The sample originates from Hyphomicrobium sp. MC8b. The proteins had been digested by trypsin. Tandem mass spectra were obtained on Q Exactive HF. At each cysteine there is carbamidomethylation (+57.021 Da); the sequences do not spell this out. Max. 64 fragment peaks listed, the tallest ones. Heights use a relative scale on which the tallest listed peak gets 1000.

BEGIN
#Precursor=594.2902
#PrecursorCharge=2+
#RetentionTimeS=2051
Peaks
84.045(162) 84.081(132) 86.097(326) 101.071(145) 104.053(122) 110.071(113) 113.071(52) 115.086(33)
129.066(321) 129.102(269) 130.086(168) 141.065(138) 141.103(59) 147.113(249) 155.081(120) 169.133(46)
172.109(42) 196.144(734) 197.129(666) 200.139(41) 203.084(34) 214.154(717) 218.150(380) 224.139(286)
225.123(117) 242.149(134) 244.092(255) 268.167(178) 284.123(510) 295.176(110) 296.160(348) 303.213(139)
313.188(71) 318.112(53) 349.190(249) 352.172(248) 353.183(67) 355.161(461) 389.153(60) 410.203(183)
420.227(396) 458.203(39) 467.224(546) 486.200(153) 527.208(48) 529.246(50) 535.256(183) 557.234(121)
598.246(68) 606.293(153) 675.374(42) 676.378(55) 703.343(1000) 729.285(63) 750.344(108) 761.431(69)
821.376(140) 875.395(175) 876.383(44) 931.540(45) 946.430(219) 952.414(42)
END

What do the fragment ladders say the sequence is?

Since the precursor at m/z 594.2902 has charge 2+, its neutral mass is 1186.566 Da.

y-ion series, C-terminus onward, starting at 19.018 (water plus a proton):
y1 147.113: +128.095 = K
y2 218.150: +71.037 = A
y3 349.190: +131.040 = M
y4 420.227: +71.037 = A
y5 535.256: +115.029 = D
y6 606.293: +71.037 = A
y7 703.343: +97.050 = P
y9 875.395: +172.052 = tentatively D + G, order unknown
y10 946.430: +71.035 = A
Last y ion to MH+: 241.14 = tentatively L/I + Q, order unknown

b series | from N-terminus | start H+ (1.007):
b2 242.149: +241.142 = tentatively L/I + Q, order unknown
b3 313.188: +71.039 = A

These singly charged ions give only part of the sequence: [gap 241.142]A[gap 172.052]PADAMAK.

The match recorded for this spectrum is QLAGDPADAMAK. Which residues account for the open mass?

The gap of 241.142 is QL, calculated 241.143.
The gap of 172.052 is GD, calculated 172.048.
The peptide's calculated mass is 1186.565 Da.

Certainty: 0.99
Peak identities: 703.343 (y7), 214.154 (a2), 467.224 (b5-H2O), 284.123 (int(DPA)), 355.161 (int(PADA)), 420.227 (y4), 218.150 (y2), 296.160 (b3-NH3), 86.097 (immonium L/I), 129.066 (int(AG)), 224.139 (b2-H2O), 129.102 (y1-H2O), 244.092 (int(AGD)), 349.190 (y3), 147.113 (y1), 352.172 (y7++), 946.430 (y10), 535.256 (y5), 875.395 (y9), 130.086 (y1-NH3), 84.045 (immonium Q-NH3), 486.200 (int(PADAM)), 606.293 (y6), 101.071 (a1), 821.376 (b9-H2O), 242.149 (b2), 84.081 (immonium K-NH3), 104.053 (immonium M), 225.123 (b2-NH3), 295.176 (b3-H2O), 750.344 (b8-H2O), 313.188 (b3), 353.183 (b4-NH3), 318.112 (int(DAM)), 952.414 (b10-H2O), 200.139 (y2-H2O), 203.084 (int(AM))